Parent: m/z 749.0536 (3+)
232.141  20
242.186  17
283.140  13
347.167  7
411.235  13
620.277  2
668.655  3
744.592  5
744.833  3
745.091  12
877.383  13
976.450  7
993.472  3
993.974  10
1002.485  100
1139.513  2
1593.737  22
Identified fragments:
232.141,y2
347.167,y3
620.277,y5
877.383,y7
976.450,y8
1139.513,y9
1593.737,y13
1002.485,y17^2
668.655,y17^3
242.186,b2
993.472,y17-H2O^2
993.974,y17-NH3^2
283.140,internal-PGQ
411.235,internal-KPGQ
Ranking:
#1 LKPGQKPQQTYVEQC[Carbamidomethyl]LN[Deamidated]GR (good)
Modified residues: carbamidomethylation on C15 and deamidation on N17
Bond coverage: 8 of 18
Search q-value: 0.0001
Organism: Pseudomonas putida
Observed mass: 2244.139 Da
Stretches of unproven order: L1-K2, P3-K6, P7-T10, E13-Q14, C15-L16, G18-R19

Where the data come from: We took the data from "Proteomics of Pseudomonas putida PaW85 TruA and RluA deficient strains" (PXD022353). This sample is of Pseudomonas putida KT2440 origin. Recorded for this sample: strain: PaW85 (KT2440 isogenic); material: whole cells; genotype: rluA deletion; medium: M9 glucose + casamino acids; time: mid-log phase. Proteins were subjected to digestion with trypsin. Acquisition was done on LTQ Orbitrap XL.